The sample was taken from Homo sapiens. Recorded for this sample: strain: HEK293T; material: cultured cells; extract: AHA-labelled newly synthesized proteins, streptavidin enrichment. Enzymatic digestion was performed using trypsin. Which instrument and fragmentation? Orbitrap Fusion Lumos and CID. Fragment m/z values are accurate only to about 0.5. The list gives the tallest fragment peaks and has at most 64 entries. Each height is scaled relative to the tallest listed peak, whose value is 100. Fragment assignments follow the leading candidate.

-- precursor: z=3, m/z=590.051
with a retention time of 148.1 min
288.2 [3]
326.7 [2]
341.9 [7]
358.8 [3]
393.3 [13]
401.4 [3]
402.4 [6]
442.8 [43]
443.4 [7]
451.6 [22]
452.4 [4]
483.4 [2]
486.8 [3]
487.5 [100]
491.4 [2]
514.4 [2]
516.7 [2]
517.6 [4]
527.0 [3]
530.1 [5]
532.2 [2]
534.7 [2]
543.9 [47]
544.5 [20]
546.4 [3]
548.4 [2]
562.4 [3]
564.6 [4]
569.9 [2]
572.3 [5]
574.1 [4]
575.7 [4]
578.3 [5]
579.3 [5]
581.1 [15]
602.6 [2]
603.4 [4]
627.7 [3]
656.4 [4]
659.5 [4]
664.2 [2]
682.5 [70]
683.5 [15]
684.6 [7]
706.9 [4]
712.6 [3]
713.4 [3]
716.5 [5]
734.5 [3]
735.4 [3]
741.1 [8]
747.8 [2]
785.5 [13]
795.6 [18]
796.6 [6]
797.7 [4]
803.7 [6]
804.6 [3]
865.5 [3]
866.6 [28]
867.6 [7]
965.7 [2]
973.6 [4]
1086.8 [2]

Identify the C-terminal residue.
Arginine, symbol R.

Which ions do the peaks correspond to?
| m/z | ion |
|---|---|
| 288.2 | y2 +LR |
| 401.4 | y3 +L |
| 682.5 | y6 +PAL |
| 795.6 | y7 +L |
| 866.6 | y8 +A |
| 965.7 | y9 +V |
| 483.4 | y9++ |
| 527.0 | y10++ +S |
| 603.4 | b4 |
| 716.5 | b5 +L |
| 451.6 | b7++ +SV |
| 973.6 | b8 +A |
| 487.5 | b8++ |
| 1086.8 | b9 +L |
| 543.9 | b9++ |
| 785.5 | b6-H2O |
| 442.8 | b7-H2O++ |
| 683.5 | y6 M+1 |
| 796.6 | y7 M+1 |
| 867.6 | y8 M+1 |

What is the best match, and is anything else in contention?
(tmtpro)-IGGALSVALPALLLR
Match probability: 0.99
Lower-ranked matches: none

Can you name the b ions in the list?
b4, b5, b7, b8 and b9.

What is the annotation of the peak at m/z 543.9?
m/z 543.9 is identified as b9++, representing the first 9 residues (IGGALSVAL), charge 2+.

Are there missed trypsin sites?
None present.